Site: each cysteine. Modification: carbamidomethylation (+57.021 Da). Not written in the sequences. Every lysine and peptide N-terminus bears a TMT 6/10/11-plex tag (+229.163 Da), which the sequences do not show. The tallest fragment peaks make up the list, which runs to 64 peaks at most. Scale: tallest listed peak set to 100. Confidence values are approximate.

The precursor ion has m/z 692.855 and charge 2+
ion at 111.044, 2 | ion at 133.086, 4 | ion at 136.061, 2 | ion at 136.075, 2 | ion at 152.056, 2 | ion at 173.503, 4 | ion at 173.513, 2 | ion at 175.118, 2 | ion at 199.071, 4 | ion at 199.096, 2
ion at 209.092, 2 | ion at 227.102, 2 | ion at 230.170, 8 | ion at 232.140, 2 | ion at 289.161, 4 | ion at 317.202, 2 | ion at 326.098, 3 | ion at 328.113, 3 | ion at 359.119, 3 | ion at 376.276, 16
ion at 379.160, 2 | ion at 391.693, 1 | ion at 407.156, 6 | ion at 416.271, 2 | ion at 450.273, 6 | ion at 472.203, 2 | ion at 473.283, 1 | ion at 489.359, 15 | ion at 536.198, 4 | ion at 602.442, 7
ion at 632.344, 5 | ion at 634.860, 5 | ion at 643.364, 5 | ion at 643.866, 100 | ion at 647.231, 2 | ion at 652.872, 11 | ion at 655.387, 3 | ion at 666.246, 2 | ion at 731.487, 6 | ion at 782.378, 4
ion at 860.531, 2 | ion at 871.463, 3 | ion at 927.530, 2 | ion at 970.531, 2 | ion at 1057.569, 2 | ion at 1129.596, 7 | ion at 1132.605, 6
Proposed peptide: SVSELS[Phospho]LQGR (prob. 0.99)
Modified residues: phosphorylation on S6
Molecular formula: C52[13C]4H99N15[15N]O22P
Cleavages seen: 6 of 9
Protein match: Ras-interacting protein 1 (RASIP1, Q5U651)
Protein positions: 326-335
Protein's organism: Homo sapiens
Precursor neutral mass: 1383.695 Da
Order not fixed by the main ion series: S3-E4, L5-S6, L7-Q8
Fragment annotation: p-H3PO4²⁺ 643.866, cleaved tag 230.170, b4 632.344, y6-H3PO4 655.387, y8-H3PO4 871.463, b2 416.271, b1 317.202, y1 175.118, y9-H3PO4 970.531, b7-H3PO4 927.530, y2 232.140, y4 473.283

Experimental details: Sample source (organism): Homo sapiens. Experimental condition: material: pituitary tumour tissue; clinical group: non-functioning pituitary tumour; extract: TiO2 phosphopeptide enrichment; tmt channels: non-invasive/non-recurrent (126), invasive (127, 129), recurrent (130); fraction: bRPLC fraction 9. The protease used was trypsin. Spectra were recorded on LTQ Orbitrap using HCD fragmentation.